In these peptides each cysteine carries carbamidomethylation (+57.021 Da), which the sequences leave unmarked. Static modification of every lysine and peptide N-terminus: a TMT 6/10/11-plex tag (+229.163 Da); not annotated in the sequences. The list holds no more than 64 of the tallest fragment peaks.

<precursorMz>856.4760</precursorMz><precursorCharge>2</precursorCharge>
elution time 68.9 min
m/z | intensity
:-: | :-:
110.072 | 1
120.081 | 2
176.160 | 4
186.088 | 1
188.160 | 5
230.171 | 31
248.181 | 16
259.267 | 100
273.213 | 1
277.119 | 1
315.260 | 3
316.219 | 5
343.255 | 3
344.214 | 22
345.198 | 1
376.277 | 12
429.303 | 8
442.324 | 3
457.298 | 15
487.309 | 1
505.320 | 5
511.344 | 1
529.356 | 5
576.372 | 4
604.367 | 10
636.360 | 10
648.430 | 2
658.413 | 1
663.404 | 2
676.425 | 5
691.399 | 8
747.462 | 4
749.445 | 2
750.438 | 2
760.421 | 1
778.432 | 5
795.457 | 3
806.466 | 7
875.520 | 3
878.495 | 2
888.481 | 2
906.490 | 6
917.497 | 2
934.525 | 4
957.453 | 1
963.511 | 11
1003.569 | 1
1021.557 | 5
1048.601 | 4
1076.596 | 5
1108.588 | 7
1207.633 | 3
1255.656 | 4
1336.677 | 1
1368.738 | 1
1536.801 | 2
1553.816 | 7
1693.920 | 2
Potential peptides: {"NLFSSQGIMEK": "99%"}
Monoisotopic mass: 1710.9380 Da | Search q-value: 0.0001 | From protein: Small ribosomal subunit protein bS16 (rpsP, P21474) | Position in protein: 72-82 | Protein's organism: Bacillus subtilis | Precursor neutral mass: 1710.937 Da | Residues the ladder does not order: none
Fragment matches:
  376.277 y1
  505.320 y2
  636.360 y3
  749.445 y4
  806.466 y5
  934.525 y6
  1021.557 y7
  1108.588 y8
  1255.656 y9
  1368.738 y10
  344.214 b1
  457.298 b2
  604.367 b3
  691.399 b4
  778.432 b5
  906.490 b6
  963.511 b7
  1076.596 b8
  1207.633 b9
  1336.677 b10
  487.309 y2-H2O
  917.497 y6-NH3
  760.421 b5-H2O
  888.481 b6-H2O
  316.219 a1
  429.303 a2
  576.372 a3
  663.404 a4
  750.438 a5
  878.495 a6
  1048.601 a8
  186.088 int(QG)
  120.081 imm(F)
  230.171 tag ion

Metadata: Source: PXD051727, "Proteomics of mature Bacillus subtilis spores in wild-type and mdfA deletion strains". The sample originates from Bacillus subtilis PY79. Conditions of this sample: strain: PY79; material: mature spores; extract: high pH reversed-phase peptide fraction; fraction: 6. The enzyme used for digestion was trypsin. Instrument used: Orbitrap Fusion.